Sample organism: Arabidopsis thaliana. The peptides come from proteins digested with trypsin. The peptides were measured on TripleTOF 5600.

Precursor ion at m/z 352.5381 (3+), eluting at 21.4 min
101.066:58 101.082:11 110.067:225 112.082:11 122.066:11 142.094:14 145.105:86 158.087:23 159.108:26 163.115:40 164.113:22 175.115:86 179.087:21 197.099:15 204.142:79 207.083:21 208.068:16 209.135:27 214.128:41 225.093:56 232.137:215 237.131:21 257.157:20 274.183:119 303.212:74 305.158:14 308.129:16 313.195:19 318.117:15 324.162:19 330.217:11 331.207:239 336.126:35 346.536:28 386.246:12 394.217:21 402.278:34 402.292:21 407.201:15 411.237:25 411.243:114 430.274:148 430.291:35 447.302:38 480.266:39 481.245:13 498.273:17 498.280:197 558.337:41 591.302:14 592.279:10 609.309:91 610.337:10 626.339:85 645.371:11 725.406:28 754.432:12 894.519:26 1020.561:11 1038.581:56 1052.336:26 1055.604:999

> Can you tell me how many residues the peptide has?
Peptide length = 8 residues.

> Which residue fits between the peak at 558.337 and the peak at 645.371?
The interval measures 87.034 and matches serine (S), residue mass 87.032.

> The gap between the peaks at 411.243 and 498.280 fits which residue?
The observed gap, 87.037, agrees with the residue mass of serine (S), 87.032.

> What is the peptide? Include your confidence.
(itraq4)-SVVQSHVR
Confidence: 0.99

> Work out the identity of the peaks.
| m/z | ion |
|---|---|
| 204.142 | a1 |
| 232.137 | b1 |
| 257.157 | y2-NH3 |
| 274.183 | y2 |
| 303.212 | a2 |
| 305.158 | y5-NH3^2 |
| 313.195 | b2-H2O |
| 331.207 | b2 |
| 346.536 | p-H2O^3 |
| 394.217 | y3-NH3 |
| 402.278 | a3 |
| 411.243 | y3 |
| 430.274 | b3 |
| 480.266 | y4-H2O |
| 481.245 | y4-NH3 |
| 498.280 | y4 |
| 558.337 | b4 |
| 609.309 | y5-NH3 |
| 626.339 | y5 |
| 645.371 | b5 |
| 725.406 | y6 |
| 1055.604 | p |

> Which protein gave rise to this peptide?
Peroxidase 69 (PER69, Q96511), residues 55 to 62; number of other genes with the same peptide: 1.

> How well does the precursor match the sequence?
Against the calculated m/z of 352.5408, the error is -7.6 ppm.

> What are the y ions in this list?
y2, y3, y4, y5 and y6.

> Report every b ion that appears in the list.
b1, b2, b3, b4 and b5.